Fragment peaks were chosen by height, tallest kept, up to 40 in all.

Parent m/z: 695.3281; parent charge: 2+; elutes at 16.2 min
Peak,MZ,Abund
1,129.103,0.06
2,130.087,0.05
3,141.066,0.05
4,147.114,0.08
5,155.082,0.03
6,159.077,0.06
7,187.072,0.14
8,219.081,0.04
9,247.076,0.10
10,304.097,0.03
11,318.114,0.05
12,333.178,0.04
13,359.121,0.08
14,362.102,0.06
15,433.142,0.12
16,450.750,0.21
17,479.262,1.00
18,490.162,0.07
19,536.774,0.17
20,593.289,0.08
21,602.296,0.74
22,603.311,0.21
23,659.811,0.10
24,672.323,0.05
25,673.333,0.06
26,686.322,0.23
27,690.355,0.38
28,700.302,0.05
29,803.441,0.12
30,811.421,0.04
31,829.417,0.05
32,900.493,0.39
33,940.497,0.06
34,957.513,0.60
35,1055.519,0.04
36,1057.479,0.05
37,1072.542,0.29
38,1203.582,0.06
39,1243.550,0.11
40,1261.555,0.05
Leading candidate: ADMDGPLSNRGEK - very high
Mods: none
Chemical formula: C55H92N18O22S
Calculated mass: 1388.6354 Da
Mass error: +4.5 ppm
Bond coverage: 9 of 12
Organism: Homo sapiens
Labelled peaks:
m/z 147.114: y1
m/z 333.178: y3
m/z 690.355: y6
m/z 803.441: y7
m/z 900.493: y8
m/z 450.750: y8^2
m/z 957.513: y9
m/z 479.262: y9^2
m/z 1072.542: y10
m/z 536.774: y10^2
m/z 1203.582: y11
m/z 602.296: y11^2
m/z 659.811: y12^2
m/z 187.072: b2
m/z 318.114: b3
m/z 433.142: b4
m/z 490.162: b5
m/z 700.302: b7
m/z 1057.479: b10
m/z 1243.550: b12
m/z 129.103: y1-H2O
m/z 130.087: y1-NH3
m/z 673.333: y6-NH3
m/z 940.497: y9-NH3
m/z 1055.519: y10-NH3
m/z 593.289: y11-H2O^2
m/z 159.077: a2
m/z 686.322: parent-H2O^2
m/z 155.082: int GP
m/z 219.081: int DM-CO
m/z 247.076: int DM
m/z 304.097: int MDG
m/z 362.102: int DMD

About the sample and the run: Species of origin: Homo sapiens. Digested with trypsin. Fragmentation: HCD.